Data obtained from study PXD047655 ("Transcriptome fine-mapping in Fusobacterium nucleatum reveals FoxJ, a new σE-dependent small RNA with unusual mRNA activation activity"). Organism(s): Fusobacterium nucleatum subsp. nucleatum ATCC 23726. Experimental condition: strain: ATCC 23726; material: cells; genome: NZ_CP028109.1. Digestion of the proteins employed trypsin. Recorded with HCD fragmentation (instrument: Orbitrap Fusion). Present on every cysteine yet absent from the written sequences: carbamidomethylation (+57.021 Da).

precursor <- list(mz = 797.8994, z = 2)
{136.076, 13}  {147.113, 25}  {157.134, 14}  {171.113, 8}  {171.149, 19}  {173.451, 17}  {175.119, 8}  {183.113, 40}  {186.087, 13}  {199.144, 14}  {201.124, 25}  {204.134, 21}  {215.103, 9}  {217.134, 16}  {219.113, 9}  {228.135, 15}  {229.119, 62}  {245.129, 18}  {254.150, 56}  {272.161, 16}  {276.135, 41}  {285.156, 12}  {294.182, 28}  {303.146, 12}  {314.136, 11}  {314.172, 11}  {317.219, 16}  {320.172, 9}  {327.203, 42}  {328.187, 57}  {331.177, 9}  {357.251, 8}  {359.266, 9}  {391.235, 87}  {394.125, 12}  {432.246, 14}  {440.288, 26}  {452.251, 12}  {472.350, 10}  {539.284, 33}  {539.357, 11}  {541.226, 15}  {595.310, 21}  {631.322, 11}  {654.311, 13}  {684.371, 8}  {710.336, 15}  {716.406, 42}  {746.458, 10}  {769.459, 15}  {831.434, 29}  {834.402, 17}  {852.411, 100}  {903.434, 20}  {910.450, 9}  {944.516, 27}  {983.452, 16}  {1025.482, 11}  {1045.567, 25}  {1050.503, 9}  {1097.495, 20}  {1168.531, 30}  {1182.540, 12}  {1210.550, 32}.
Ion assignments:
147.113	y_1
201.124	a_2
229.119	b_2
285.156	int VAN
294.182	y_2
314.136	int PTD
314.172	int DVV
328.187	b_3
452.251	y_4
539.284	y_5
595.310	b_6-NH3
654.311	y_6
834.402	y_8-H2O
852.411	y_8
983.452	y_9
1097.495	y_10
1168.531	y_11
1182.540	b_12-H2O
Interpretation: IDVVANMPTDSGTFK [highly likely, 90%]
PTMs: none
Formula: C69H111N17O24S
Calculated mass: 1593.7709 Da
Matched intensity: 36%
Protein's organism: Fusobacterium nucleatum
Neutral mass: 1593.784 Da
Stretches of unproven order: I1-D2, P8-T9, G12-T13